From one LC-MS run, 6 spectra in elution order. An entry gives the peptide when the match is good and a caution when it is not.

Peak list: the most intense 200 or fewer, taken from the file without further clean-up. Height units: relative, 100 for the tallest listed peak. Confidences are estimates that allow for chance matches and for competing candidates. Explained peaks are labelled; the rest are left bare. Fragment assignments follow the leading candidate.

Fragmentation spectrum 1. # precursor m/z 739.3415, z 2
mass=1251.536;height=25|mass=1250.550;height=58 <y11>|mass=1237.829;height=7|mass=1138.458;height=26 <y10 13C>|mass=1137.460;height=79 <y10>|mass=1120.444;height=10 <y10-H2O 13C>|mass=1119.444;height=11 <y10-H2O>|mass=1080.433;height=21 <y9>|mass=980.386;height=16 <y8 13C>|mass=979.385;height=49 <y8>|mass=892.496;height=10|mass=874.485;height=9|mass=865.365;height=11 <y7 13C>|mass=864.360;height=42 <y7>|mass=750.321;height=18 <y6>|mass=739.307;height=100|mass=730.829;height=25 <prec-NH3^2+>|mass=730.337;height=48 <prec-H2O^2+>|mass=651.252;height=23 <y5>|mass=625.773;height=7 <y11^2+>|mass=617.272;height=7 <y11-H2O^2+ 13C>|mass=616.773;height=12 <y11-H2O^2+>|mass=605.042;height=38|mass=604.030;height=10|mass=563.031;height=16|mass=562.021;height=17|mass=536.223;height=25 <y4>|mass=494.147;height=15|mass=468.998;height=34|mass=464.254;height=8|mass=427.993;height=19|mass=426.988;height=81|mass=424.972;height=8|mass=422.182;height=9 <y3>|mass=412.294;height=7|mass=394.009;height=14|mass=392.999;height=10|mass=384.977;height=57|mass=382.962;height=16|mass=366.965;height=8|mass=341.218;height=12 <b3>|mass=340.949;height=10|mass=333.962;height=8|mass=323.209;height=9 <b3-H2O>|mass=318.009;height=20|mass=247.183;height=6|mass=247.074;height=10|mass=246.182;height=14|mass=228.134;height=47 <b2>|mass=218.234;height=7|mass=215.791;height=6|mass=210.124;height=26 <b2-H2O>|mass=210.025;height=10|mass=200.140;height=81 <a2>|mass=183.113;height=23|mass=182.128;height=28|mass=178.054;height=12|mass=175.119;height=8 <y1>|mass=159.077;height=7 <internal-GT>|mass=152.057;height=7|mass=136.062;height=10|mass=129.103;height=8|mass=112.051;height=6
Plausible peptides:
1) QVIGTN(+0.98)NVDNC(+57.02)SR: almost certain, 98%

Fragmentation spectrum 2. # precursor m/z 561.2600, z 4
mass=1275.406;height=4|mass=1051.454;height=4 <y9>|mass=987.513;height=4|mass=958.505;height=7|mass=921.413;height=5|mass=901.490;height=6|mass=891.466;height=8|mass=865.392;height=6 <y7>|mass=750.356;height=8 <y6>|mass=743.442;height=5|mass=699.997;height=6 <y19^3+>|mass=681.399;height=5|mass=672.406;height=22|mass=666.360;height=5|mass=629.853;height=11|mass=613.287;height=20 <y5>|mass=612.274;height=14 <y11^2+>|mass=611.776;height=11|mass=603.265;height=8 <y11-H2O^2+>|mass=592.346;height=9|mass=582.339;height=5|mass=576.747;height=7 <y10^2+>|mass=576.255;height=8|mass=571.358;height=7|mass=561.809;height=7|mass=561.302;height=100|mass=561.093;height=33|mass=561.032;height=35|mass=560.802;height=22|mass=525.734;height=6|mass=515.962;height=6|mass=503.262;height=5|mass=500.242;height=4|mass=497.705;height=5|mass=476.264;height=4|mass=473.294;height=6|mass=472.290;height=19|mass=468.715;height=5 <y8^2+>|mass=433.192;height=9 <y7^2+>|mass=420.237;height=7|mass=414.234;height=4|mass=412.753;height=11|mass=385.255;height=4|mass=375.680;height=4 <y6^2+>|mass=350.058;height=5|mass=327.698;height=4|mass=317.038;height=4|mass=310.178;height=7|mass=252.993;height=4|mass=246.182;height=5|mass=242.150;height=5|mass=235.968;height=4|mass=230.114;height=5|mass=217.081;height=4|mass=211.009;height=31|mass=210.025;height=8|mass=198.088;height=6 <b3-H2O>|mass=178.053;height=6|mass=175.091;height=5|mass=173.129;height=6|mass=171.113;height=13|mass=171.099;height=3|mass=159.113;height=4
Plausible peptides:
1) GSANYKANNVATDAN(+0.98)HSYTSR: more likely than not, 75%
2) GSANYKANN(+0.98)VATDANHSYTSR: less likely, 5%
These differ only in where the modification sits.

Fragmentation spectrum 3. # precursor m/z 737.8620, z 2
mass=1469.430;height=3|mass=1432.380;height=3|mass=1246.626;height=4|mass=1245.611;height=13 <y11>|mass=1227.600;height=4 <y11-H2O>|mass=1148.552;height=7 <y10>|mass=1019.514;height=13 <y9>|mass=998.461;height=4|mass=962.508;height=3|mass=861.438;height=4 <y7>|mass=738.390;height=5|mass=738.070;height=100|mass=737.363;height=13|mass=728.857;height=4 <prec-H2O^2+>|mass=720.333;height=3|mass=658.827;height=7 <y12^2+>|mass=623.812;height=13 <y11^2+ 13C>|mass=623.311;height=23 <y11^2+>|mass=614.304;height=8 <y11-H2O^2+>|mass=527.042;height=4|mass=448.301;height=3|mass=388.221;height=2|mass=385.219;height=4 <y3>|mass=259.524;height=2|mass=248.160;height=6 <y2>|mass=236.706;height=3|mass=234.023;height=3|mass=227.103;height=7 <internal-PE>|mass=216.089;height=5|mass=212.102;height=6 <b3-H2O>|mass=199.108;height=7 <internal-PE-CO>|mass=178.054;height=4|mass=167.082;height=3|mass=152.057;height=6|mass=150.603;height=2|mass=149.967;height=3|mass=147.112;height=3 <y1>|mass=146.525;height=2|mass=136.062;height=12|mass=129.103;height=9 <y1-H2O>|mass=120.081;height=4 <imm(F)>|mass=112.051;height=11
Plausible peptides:
1) ASAPEGTSELFHTK: almost certain, 99%

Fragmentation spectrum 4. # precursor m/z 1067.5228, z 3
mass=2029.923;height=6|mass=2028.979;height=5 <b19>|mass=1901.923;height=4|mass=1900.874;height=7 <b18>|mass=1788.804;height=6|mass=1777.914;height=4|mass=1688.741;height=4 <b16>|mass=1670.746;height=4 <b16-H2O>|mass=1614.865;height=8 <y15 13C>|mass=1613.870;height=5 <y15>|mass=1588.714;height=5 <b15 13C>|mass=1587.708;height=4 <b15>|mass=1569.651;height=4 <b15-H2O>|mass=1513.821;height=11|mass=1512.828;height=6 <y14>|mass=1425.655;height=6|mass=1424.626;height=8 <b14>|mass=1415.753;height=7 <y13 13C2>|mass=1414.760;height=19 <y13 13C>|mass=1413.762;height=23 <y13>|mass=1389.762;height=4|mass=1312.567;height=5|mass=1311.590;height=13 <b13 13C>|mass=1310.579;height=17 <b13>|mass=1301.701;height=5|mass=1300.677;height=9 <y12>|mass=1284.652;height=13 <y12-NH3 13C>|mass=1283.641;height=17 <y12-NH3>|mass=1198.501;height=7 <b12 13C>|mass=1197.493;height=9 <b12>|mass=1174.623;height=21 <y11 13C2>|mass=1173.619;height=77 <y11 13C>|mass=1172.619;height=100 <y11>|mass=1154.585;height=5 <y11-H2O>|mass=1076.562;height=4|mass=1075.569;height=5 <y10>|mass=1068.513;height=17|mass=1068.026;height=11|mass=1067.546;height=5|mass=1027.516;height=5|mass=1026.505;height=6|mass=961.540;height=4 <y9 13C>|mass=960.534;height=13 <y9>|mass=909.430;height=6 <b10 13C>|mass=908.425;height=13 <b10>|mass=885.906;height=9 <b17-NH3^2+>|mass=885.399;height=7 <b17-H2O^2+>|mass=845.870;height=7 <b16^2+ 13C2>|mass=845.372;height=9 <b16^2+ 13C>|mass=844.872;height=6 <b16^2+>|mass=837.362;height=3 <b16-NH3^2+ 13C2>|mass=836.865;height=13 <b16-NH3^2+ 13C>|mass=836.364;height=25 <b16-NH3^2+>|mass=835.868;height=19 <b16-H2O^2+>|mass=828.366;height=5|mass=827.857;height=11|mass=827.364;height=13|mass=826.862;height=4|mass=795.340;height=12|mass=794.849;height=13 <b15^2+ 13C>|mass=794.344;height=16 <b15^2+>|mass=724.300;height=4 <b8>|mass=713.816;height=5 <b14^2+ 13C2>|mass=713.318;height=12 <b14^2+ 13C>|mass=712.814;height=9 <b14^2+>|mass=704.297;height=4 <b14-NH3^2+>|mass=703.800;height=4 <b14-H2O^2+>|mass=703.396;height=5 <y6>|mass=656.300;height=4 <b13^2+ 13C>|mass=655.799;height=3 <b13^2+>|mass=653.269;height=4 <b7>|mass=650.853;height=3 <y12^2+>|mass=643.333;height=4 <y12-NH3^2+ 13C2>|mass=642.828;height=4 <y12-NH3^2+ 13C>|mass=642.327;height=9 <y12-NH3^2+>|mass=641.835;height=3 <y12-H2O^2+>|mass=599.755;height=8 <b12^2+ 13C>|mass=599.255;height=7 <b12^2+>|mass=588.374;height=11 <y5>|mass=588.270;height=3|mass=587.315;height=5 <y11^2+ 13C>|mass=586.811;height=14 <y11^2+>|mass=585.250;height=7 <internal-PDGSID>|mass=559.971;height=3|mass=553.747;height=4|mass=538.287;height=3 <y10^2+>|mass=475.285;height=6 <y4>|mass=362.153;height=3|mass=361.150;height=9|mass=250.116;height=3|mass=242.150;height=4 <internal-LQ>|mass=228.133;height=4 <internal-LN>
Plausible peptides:
1) N(+0.98)NAGTGHAALC(+57.02)ELNYTVLQPDGSIDIEKAK: more likely than not, 65%
2) NN(+0.98)AGTGHAALC(+57.02)ELNYTVLQPDGSIDIEKAK: less likely, 30%
These differ only in where the modification sits.

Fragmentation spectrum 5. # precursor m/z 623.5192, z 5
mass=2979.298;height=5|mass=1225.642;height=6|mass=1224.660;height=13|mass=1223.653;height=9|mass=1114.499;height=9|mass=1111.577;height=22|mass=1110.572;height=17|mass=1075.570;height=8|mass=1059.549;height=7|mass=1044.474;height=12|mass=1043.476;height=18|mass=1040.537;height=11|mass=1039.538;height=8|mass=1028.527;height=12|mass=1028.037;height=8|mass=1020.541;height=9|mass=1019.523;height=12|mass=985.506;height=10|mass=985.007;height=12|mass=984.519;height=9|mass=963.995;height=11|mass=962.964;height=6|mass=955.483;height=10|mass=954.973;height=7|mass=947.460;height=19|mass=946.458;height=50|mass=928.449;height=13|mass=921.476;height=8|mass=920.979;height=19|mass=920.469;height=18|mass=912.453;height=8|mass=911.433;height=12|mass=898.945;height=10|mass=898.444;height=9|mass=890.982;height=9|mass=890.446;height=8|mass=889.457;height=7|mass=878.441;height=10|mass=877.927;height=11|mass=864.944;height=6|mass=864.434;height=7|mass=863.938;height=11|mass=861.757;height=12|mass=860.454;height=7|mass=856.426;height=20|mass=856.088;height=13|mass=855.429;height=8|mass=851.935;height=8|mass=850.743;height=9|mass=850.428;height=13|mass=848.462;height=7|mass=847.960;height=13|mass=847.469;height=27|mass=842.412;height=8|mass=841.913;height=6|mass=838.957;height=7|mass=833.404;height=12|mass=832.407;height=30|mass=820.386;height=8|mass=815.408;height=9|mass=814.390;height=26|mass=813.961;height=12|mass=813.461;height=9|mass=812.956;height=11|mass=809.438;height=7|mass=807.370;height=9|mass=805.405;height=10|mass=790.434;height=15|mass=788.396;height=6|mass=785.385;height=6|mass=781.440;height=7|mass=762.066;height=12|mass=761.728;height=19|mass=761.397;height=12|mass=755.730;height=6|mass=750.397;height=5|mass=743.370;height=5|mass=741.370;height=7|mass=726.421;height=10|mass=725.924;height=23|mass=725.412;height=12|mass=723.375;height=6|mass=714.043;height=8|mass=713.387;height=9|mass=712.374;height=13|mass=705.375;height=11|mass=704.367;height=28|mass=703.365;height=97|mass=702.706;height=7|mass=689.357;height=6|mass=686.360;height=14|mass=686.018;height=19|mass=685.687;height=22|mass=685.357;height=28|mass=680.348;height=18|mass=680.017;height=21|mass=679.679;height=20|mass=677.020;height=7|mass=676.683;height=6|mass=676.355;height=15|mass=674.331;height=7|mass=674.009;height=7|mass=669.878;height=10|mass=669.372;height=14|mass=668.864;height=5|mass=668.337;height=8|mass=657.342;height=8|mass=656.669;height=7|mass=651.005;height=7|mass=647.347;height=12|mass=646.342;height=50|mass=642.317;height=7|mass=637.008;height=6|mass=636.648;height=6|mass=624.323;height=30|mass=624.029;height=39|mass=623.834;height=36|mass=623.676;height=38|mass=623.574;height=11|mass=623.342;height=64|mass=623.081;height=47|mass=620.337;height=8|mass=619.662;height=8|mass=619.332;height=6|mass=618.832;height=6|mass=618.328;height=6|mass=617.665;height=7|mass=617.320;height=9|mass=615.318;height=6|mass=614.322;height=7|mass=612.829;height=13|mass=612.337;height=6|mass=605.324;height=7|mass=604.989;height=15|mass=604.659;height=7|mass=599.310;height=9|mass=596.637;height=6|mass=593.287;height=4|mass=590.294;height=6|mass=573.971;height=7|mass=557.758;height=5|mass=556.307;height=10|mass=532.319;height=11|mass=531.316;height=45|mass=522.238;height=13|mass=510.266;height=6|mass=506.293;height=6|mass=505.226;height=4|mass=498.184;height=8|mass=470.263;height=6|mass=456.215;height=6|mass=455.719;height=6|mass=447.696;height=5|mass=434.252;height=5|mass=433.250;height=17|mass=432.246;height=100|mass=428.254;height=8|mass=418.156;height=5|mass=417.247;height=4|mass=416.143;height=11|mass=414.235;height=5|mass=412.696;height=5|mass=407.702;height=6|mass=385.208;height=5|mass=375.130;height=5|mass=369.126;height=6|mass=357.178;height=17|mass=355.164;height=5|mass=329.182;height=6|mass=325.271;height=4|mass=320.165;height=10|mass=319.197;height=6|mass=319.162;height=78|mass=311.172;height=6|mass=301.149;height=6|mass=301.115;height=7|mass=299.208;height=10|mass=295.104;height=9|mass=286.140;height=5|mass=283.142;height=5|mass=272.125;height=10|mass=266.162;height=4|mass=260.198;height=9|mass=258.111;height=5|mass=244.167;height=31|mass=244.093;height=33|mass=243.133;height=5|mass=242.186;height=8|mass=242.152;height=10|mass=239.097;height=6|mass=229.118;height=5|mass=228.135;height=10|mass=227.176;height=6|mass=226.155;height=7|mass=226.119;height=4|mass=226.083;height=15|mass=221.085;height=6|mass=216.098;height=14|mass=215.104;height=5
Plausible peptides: no peptide assigned

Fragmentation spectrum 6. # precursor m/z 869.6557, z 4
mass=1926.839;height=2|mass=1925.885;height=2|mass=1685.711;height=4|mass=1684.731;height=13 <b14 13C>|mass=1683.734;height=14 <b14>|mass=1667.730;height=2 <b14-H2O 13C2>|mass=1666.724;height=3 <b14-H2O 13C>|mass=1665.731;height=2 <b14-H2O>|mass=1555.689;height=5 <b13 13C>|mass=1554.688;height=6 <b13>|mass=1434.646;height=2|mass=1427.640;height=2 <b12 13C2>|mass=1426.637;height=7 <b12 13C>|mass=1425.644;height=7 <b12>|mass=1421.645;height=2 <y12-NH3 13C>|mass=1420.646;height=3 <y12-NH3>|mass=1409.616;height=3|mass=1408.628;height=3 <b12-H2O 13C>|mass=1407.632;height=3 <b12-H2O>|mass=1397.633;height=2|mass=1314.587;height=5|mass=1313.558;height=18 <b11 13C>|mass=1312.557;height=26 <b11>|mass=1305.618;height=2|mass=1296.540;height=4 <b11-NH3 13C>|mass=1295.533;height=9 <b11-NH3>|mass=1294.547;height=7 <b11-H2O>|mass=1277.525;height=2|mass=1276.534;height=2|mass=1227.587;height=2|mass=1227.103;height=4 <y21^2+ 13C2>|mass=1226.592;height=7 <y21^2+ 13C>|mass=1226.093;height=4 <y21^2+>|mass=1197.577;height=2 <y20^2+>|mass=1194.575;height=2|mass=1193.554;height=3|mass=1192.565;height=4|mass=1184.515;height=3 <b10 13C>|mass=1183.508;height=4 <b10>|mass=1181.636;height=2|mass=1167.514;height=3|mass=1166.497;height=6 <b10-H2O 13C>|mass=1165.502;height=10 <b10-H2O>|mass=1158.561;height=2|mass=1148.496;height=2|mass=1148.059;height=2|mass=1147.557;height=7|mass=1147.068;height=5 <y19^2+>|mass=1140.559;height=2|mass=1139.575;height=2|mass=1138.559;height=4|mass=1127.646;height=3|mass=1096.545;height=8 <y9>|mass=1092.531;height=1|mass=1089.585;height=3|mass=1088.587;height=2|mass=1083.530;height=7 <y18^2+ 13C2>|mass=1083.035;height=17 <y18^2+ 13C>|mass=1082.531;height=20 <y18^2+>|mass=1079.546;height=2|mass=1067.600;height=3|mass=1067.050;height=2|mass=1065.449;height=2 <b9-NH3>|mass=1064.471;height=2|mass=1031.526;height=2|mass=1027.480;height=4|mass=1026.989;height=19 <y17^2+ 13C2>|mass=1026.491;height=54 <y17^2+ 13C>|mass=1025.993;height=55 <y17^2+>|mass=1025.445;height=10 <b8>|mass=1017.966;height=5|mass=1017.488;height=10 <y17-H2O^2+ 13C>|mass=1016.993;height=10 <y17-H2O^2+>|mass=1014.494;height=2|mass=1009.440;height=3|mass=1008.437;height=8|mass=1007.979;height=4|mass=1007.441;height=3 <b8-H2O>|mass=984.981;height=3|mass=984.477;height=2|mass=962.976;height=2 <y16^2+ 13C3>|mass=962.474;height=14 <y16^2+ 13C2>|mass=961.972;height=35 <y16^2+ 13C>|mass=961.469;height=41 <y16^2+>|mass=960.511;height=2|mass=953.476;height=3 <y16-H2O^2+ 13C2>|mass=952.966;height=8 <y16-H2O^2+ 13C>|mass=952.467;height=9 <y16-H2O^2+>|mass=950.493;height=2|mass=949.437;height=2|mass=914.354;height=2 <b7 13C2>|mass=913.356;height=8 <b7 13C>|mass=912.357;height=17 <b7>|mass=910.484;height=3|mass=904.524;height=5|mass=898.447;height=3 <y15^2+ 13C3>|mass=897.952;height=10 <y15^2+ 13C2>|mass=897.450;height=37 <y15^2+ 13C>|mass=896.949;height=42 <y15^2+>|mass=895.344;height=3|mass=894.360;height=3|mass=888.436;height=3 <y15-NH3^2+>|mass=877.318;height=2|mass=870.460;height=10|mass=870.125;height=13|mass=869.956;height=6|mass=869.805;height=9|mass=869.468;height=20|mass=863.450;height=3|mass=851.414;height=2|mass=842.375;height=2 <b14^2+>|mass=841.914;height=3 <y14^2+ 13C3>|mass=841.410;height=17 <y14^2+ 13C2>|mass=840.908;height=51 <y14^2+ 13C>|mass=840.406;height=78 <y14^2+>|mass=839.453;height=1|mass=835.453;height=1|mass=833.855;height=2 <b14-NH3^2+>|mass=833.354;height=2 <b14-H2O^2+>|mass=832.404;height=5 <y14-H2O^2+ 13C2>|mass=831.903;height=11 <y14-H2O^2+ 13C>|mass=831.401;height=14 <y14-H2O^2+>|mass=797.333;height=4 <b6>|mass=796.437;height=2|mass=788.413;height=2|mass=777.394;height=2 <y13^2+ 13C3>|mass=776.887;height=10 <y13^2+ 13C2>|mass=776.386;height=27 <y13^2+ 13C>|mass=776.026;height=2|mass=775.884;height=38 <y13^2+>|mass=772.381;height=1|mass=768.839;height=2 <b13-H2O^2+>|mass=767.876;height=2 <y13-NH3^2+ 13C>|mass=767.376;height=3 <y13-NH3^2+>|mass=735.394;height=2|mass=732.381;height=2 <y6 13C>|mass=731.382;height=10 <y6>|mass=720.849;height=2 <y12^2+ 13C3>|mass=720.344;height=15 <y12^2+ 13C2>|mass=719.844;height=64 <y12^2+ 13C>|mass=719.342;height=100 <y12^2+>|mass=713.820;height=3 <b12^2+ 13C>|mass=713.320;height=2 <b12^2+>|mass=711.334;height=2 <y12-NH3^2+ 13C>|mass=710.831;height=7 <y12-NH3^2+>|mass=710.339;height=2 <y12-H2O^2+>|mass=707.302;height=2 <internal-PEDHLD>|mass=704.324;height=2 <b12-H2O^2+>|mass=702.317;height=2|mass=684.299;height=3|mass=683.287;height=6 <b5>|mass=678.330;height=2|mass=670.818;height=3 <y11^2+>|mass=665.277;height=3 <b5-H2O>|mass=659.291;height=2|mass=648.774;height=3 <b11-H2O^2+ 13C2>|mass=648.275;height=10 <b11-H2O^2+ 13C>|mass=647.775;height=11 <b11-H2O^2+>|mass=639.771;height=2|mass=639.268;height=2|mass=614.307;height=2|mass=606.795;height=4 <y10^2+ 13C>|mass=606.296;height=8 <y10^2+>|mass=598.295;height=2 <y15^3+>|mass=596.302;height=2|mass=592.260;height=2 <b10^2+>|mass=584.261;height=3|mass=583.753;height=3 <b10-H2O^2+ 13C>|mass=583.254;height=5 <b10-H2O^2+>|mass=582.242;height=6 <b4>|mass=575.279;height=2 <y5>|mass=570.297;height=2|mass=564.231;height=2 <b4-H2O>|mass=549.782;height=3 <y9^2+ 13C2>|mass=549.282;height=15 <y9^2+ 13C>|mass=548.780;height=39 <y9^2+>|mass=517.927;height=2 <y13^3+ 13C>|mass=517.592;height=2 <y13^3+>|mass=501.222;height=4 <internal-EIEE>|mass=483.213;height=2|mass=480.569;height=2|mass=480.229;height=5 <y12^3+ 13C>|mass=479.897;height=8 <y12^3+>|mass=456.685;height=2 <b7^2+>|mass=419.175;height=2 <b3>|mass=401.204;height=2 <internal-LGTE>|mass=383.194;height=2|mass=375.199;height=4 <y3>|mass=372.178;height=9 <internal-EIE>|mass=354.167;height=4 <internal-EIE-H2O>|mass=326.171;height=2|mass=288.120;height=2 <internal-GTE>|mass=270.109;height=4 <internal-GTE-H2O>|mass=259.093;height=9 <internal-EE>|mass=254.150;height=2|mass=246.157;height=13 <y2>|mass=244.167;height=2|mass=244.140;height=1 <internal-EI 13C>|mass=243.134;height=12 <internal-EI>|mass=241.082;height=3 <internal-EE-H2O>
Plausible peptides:
1) C(+39.99)FKYTNDLGTEIEEIEIPEDHLDRAEEAR: more likely than not, 70%

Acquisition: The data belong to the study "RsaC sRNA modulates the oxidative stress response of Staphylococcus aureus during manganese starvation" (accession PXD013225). Derived from Staphylococcus aureus. The sample: material: cytoplasmic proteins; method: label-free nanoLC-MS/MS. Enzyme: trypsin.